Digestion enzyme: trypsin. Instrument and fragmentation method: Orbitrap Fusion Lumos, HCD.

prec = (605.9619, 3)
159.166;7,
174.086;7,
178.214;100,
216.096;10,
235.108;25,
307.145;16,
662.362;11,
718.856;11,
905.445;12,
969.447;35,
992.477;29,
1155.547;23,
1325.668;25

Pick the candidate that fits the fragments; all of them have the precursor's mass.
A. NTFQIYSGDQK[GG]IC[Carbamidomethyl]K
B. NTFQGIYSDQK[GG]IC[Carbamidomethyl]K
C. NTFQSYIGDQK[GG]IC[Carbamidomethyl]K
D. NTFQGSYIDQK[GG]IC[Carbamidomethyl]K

B: NTFQGIYSDQK[GG]IC[Carbamidomethyl]K. In terms of matched b and y ions, the counts are 5 for A, 7 for B, 5 for C and 5 for D.

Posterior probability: 99%
Fragment ions:
m/z 216.10: b2
m/z 307.15: y2
m/z 662.36: y4
m/z 718.86: y11-NH3++
m/z 905.45: y6
m/z 992.48: y7
m/z 1155.55: y8
m/z 1325.67: y10